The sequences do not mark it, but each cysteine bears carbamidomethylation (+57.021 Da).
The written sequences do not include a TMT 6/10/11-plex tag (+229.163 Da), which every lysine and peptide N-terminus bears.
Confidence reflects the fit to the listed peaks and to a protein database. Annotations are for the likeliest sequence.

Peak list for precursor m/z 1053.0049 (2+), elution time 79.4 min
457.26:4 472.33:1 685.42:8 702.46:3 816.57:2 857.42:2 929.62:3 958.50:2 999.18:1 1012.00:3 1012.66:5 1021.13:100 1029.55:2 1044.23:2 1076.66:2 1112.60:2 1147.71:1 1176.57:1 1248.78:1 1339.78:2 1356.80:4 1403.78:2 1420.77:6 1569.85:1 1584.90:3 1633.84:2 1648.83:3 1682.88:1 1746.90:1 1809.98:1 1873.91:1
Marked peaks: 457.26 [y4], 685.42 [y6], 857.42 [y8], 1029.55 [y10], 1633.84 [y15], 1746.90 [y16], 702.46 [b4], 816.57 [b5], 929.62 [b6], 1076.66 [b7], 1147.71 [b8], 1248.78 [b9], 1420.77 [b11], 1648.83 [b13], 1873.91 [b15], 1012.66 [y10-NH3], 1044.23 [p-H2O(2+)]
Top hit: EITENLM[Oxidation]ATGDLDQD[Dehydrated]GR
Confidence: high, 85%
Other possibilities: something unlisted - very low, 15%
Molecular formula: C83[13C]4H142N23[15N]O34S; Mass error: +0.3 ppm; Intensity explained: 29%; Cleavages seen: 11 of 16; Measured neutral mass: 2103.995 Da; Residues whose order the peaks leave open: T3-E4, G10-D11, L12-D13, Q14-D15, G16-R17

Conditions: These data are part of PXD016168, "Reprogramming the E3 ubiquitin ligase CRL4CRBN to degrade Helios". Sampled organism(s): Homo sapiens. Enzyme: trypsin. Run on Orbitrap Fusion Lumos, fragmented with CID. The fragment scans are low resolution (about ±0.5 m/z).